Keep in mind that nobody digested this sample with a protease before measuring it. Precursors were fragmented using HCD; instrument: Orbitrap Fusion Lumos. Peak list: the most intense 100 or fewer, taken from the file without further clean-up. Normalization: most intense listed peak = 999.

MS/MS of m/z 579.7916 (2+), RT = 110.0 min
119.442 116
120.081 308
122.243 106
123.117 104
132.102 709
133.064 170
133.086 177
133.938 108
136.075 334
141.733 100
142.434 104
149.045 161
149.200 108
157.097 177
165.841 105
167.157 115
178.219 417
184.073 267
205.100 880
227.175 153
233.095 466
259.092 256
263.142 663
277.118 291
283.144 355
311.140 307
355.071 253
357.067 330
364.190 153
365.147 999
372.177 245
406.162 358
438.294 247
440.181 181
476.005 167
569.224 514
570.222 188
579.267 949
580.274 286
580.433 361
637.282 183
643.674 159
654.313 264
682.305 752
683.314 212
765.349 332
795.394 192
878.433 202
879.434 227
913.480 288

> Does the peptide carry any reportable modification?
No, none.

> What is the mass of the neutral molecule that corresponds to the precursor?
(m/z − 1.00728) × 2 = 1157.569 Da.

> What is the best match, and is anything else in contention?
* YFEELITML [near certain]

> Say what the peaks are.
120.081 Imm-F | 132.102 y1 | 136.075 Imm-Y | 263.142 y2 | 283.144 a2 | 311.140 b2 | 364.190 y3 | 372.177 int. EEL | 406.162 int. FEE | 440.181 b3 | 569.224 b4 | 654.313 a5 | 682.305 b5 | 683.314 b5 13C | 795.394 b6 | 878.433 b7-H2O | 879.434 b7-H2O 13C

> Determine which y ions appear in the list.
y1, y2 and y3.

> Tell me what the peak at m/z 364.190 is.
Ion: y3. m/z: 364.190. Corresponds to the last 3 residues (TML), charge 1+.

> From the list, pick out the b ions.
b2, b3, b4, b5 and b6.

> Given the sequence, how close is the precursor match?
That is an error of +0.7 ppm, since the calculated m/z is 579.7912.